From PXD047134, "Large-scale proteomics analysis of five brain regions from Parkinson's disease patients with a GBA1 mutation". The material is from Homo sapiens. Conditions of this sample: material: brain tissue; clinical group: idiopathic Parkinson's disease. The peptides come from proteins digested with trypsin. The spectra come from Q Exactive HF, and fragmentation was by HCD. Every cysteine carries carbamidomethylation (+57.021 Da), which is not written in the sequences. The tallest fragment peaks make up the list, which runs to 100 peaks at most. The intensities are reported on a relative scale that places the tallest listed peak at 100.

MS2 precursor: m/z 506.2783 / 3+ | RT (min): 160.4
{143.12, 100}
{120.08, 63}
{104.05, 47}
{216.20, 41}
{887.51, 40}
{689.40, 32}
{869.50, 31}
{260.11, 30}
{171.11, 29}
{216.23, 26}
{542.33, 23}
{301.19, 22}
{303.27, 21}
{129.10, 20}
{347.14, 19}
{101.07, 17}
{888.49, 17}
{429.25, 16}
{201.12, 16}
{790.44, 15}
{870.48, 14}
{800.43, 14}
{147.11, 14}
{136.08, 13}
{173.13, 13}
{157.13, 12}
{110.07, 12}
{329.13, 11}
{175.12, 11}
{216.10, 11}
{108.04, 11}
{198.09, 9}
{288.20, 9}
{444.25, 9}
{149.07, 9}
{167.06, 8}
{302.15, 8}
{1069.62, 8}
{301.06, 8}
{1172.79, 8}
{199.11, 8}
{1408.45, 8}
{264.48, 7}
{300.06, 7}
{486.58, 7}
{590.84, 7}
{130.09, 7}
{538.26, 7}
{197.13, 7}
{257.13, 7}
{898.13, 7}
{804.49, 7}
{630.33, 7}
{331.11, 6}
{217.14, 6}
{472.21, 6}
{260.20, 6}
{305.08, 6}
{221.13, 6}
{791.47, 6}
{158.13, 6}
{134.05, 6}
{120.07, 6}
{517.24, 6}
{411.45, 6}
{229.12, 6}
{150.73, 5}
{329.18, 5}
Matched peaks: 147.11 = y_1 | 301.19 = y_3 | 429.25 = y_4 | 542.33 = y_5 | 689.40 = y_6 | 790.44 = y_7 | 887.51 = y_8 | 444.25 = y_8 2+ | 171.11 = b_2 | 302.15 = b_3 | 517.24 = b_5 | 630.33 = b_6 | 129.10 = y_1-H2O | 130.09 = y_1-NH3 | 869.50 = y_8-H2O | 870.48 = y_8-NH3 | 1069.62 = y_10-H2O | 143.12 = a_2 | 173.13 = internal SL-CO | 198.09 = internal QS-H2O | 199.11 = internal PT | 201.12 = internal SL | 216.10 = internal QS | 260.11 = internal MQ | 329.13 = internal MQS-H2O | 329.18 = internal QSL | 347.14 = internal MQS | 101.07 = Q immonium | 104.05 = M immonium | 120.08 = F immonium
First choice: GLMQSLPTFIQGPK
Match probability: 99%
Other candidates: none
Chemical formula: C69H113N17O19S | Calculated mass: 1515.8119 Da | Precursor mass error: +0.7 ppm | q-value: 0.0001 | Taxon: Homo sapiens | Order not shown by the fragments: G1-L2, Q4-S5, G12-P13